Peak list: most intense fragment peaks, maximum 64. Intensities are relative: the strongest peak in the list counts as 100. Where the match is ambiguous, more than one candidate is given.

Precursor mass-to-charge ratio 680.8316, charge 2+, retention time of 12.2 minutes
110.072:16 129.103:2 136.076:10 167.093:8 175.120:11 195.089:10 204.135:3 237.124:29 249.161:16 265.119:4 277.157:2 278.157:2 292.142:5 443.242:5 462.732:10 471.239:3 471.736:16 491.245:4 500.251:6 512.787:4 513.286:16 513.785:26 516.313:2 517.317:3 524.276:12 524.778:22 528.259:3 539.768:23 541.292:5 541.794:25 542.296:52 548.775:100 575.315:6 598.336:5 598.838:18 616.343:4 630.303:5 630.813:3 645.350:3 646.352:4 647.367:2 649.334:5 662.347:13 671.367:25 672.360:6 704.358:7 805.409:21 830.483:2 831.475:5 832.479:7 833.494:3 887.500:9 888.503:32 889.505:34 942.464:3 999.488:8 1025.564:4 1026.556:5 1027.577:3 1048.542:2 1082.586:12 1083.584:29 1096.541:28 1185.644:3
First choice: TYPGHTEGELTR
P(correct): 0.99
Runners-up: nothing close
Modified residues: none
Formula: C58H89N17O21
Monoisotopic mass: 1359.6419 Da
Share of listed intensity explained: 43%
Bonds covered: 8 of 11
Protein match: Ribonuclease 3 (rnc, A0A1M6EKR9)
Residues: 68-79
Residues the ladder does not order: G8-T11
Peak assignments: 110.072 is imm H, 136.076 is imm Y, 167.093 is internal-GH-CO, 175.120 is y1, 195.089 is internal-GH, 237.124 is a2, 265.119 is b2, 292.142 is internal-PGH, 462.732 is y8-H2O++, 471.736 is y8++, 491.245 is y9-H2O++, 500.251 is y9++, 539.768 is y10-H2O++, 548.775 is y10++, 575.315 is y5, 630.303 is y11++, 704.358 is y6, 805.409 is y7, 942.464 is y8, 999.488 is y9, 1096.541 is y10

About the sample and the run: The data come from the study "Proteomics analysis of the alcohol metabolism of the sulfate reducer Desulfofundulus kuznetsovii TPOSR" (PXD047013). Sample origin: Desulfofundulus sp. TPOSR. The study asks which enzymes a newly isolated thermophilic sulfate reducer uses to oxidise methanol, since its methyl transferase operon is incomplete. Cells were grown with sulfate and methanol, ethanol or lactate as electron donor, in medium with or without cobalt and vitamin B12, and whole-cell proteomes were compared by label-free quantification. Protein digestion was performed with trypsin. How were the spectra acquired? On Orbitrap Exploris 480, using HCD.